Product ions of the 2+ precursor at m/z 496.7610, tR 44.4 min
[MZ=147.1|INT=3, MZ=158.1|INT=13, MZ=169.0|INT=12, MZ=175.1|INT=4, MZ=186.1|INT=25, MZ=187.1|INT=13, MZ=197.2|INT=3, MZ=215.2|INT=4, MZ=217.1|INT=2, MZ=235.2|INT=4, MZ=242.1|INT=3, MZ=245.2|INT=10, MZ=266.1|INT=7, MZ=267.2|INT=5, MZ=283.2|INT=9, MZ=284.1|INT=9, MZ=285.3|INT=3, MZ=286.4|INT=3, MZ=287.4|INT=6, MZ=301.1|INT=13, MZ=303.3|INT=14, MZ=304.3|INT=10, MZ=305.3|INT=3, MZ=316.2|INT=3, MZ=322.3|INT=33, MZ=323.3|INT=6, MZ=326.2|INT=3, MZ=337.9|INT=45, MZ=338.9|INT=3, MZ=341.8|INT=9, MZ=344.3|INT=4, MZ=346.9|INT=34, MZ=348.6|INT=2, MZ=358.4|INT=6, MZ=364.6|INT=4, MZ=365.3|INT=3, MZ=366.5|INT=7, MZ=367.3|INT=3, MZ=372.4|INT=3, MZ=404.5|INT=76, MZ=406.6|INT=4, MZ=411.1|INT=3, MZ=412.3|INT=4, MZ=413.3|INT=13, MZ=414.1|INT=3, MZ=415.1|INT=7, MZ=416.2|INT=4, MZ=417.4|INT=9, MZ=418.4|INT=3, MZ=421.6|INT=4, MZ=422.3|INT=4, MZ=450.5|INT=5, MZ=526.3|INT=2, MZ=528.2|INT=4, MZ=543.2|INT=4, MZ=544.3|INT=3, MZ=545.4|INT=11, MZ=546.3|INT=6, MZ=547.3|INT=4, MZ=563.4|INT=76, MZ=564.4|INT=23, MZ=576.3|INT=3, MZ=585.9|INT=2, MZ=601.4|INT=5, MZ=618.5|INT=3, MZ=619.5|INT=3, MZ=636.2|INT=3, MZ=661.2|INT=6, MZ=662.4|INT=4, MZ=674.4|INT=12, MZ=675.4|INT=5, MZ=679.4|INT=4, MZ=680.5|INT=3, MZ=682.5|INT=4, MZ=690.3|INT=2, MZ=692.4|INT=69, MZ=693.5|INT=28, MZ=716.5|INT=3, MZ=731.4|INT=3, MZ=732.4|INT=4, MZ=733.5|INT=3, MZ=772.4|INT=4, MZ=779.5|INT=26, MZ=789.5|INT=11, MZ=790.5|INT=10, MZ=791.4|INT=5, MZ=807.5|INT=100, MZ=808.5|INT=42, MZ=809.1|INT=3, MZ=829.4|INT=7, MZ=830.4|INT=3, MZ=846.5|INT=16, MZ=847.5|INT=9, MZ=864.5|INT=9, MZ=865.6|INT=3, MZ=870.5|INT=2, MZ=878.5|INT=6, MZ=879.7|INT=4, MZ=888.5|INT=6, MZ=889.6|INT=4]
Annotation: 147.1 -> y1 +K; 303.3 -> y2 +R; 563.4 -> y4 +LF; 692.4 -> y5 +E; 346.9 -> y5 2+; 807.5 -> y6 +D; 404.5 -> y6 2+; 878.5 -> y7 +A; 186.1 -> b2 +NA; 301.1 -> b3 +D; 543.2 -> b5 +EL; 690.3 -> b6 +F; 846.5 -> b7 +R; 545.4 -> y4-H2O; 674.4 -> y5-H2O; 789.5 -> y6-H2O; 169.0 -> b2-NH3; 283.2 -> b3-H2O; 284.1 -> b3-NH3; 412.3 -> b4-H2O; 413.3 -> b4-NH3; 526.3 -> b5-NH3; 829.4 -> b7-NH3; 158.1 -> a2; 414.1 -> b4-NH3 isotope; 564.4 -> y4 isotope; 693.5 -> y5 isotope; 808.5 -> y6 isotope; 830.4 -> b7-NH3 isotope; 847.5 -> b7 isotope; 879.7 -> y7 isotope
First choice: NADELFRK
Match probability: 99%
Lower-ranked matches: n/a
PTMs: none
Molecular formula: C43H69N13O14
Theoretical neutral mass: 991.5087 Da
Precursor neutral mass: 991.507 Da

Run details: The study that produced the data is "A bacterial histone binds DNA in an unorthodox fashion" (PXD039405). The sample: organism: Bdellovibrio bacteriovorus; material: cells; extract: sucrose gradient top fraction (soluble cytosolic proteins); method: LTQ Orbitrap Velos, CID, 120 min stepped gradient. Proteins were proteolysed with trypsin. Peptides were fragmented with CID. The fragment scans are low resolution (about ±0.5 m/z).